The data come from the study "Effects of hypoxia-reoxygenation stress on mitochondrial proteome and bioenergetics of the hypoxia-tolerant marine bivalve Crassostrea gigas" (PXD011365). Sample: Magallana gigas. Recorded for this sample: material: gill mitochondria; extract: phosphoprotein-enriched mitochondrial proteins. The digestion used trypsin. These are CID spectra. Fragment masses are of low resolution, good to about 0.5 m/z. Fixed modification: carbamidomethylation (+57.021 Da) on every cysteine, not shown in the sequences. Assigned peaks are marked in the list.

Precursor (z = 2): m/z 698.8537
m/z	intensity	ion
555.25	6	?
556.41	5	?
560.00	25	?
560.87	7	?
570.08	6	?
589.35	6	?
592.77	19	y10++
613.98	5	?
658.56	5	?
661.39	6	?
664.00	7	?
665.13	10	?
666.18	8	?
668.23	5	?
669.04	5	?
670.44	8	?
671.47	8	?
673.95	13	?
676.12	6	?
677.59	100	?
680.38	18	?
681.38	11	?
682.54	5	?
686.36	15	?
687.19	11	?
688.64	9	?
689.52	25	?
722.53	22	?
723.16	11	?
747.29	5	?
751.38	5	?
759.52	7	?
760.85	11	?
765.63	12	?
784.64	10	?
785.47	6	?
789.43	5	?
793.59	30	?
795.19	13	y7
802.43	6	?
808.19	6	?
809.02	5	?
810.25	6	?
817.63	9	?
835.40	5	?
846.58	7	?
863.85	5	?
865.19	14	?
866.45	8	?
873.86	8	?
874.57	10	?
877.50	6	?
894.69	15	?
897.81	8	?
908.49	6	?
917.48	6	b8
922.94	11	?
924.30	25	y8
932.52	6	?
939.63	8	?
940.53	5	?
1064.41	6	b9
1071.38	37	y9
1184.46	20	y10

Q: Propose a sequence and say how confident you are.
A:
* VLIFEEDAFDAK (very strong)

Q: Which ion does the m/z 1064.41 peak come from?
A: m/z 1064.41 corresponds to b9, i.e. the first 9 residues (VLIFEEDAF), charge 1+.